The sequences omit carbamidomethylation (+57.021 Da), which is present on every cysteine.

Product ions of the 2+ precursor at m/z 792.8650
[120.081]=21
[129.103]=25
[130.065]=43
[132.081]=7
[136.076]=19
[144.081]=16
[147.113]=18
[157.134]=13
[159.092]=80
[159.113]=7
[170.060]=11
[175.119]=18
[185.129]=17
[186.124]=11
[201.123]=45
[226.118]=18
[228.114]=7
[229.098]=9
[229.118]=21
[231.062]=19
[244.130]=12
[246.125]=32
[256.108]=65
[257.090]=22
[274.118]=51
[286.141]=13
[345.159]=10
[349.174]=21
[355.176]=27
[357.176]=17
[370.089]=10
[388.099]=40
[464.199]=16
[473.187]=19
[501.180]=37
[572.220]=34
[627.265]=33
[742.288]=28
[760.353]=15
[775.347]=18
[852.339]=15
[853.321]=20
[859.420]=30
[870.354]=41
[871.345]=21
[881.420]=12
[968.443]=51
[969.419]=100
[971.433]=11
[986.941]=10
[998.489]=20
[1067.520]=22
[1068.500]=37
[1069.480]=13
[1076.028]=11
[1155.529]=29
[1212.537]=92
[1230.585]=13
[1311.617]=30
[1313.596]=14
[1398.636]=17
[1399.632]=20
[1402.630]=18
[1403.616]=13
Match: WSVGSVVQDYDSDK [high]
Modifications: none | Elemental formula: C69H101N17O26 | Calculated mass: 1583.7104 Da | Precursor error: +3.2 ppm | Matched intensity: 52% | Bond coverage: 12 of 13 | Organism: Homo sapiens | Residues the ladder does not order: S12-D13
What each peak is:
[120.081]=21 = ?
[129.103]=25 = y1-H2O
[130.065]=43 = ?
[132.081]=7 = ?
[136.076]=19 = Y immonium
[144.081]=16 = ?
[147.113]=18 = y1
[157.134]=13 = ?
[159.092]=80 = W immonium
[159.113]=7 = ?
[170.060]=11 = ?
[175.119]=18 = ?
[185.129]=17 = ?
[186.124]=11 = ?
[201.123]=45 = ?
[226.118]=18 = ?
[228.114]=7 = ?
[229.098]=9 = ?
[229.118]=21 = ?
[231.062]=19 = ?
[244.130]=12 = y2-H2O
[246.125]=32 = a2
[256.108]=65 = b2-H2O
[257.090]=22 = ?
[274.118]=51 = b2
[286.141]=13 = ?
[345.159]=10 = ?
[349.174]=21 = y3
[355.176]=27 = b3-H2O
[357.176]=17 = ?
[370.089]=10 = ?
[388.099]=40 = ?
[464.199]=16 = y4
[473.187]=19 = ?
[501.180]=37 = ?
[572.220]=34 = ?
[627.265]=33 = y5
[742.288]=28 = y6
[760.353]=15 = ?
[775.347]=18 = ?
[852.339]=15 = y7-H2O
[853.321]=20 = y7-NH3
[859.420]=30 = ?
[870.354]=41 = y7
[871.345]=21 = ?
[881.420]=12 = ?
[968.443]=51 = ?
[969.419]=100 = y8
[971.433]=11 = ?
[986.941]=10 = ?
[998.489]=20 = ?
[1067.520]=22 = ?
[1068.500]=37 = y9
[1069.480]=13 = ?
[1076.028]=11 = ?
[1155.529]=29 = y10
[1212.537]=92 = y11
[1230.585]=13 = ?
[1311.617]=30 = y12
[1313.596]=14 = ?
[1398.636]=17 = y13
[1399.632]=20 = y13 iso1
[1402.630]=18 = ?
[1403.616]=13 = ?

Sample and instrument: Sample organism: Homo sapiens. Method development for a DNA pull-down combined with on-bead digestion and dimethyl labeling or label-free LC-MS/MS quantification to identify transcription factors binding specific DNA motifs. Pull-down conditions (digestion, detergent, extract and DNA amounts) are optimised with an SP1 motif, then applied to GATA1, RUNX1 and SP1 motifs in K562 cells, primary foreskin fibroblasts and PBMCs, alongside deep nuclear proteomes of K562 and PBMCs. Sample details: material: peripheral blood mononuclear cell nuclear extract; treatment: none (nuclear proteome); extract: nuclear extract, FASP digest; method: label-free, SAX fractionation; fraction: SAX pH 3. Acquired with HCD fragmentation.